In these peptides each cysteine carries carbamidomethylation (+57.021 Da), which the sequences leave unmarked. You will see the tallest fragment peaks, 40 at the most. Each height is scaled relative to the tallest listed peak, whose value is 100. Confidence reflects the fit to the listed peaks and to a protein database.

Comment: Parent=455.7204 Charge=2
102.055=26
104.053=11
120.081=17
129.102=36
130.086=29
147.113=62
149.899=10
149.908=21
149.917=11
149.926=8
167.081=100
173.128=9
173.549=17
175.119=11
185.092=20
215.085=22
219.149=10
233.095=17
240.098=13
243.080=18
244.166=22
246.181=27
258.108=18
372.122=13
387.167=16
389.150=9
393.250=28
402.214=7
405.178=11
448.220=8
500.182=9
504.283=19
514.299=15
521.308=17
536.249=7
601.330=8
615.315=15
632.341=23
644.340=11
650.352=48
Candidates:
  EMEQFVK (confidence 99%)
Modified residues: none
Molecular formula: C40H63N9O13S
Theoretical neutral mass: 909.4266 Da
Error: -0.4 ppm
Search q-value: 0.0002
Protein: Testin (Tes, P47226)
Observed mass: 909.426 Da
Order taken from the database: E1-M2
Assignments:
102.055=26 "a1"
104.053=11 "imm M"
120.081=17 "imm F"
129.102=36 "y1-18"
130.086=29 "y1-17"
147.113=62 "y1"
149.899=10 "?"
149.908=21 "?"
149.917=11 "?"
149.926=8 "?"
167.081=100 "?"
173.128=9 "?"
173.549=17 "?"
175.119=11 "?"
185.092=20 "?"
215.085=22 "?"
219.149=10 "?"
233.095=17 "a2"
240.098=13 "internal-EQ-18"
243.080=18 "b2-18"
244.166=22 "?"
246.181=27 "y2"
258.108=18 "internal-EQ"
372.122=13 "b3-18"
387.167=16 "internal-EQF-18"
389.150=9 "internal-MEQ"
393.250=28 "y3"
402.214=7 "?"
405.178=11 "internal-EQF"
448.220=8 "?"
500.182=9 "b4-18"
504.283=19 "y4-17"
514.299=15 "?"
521.308=17 "y4"
536.249=7 "?"
601.330=8 "?"
615.315=15 "?"
632.341=23 "y5-18"
644.340=11 "?"
650.352=48 "y5"

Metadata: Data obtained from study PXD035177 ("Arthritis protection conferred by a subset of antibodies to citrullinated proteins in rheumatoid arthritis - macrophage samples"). The sample comes from Mus musculus. Conditions of this sample: material: macrophage protein extract; treatment: LPS stimulation overnight; dose: 500 ng/ml LPS; extract: immunoprecipitation with biotinylated monoclonal antibody. Protein digestion was performed with trypsin. Spectra were recorded on Orbitrap Fusion Lumos using HCD fragmentation.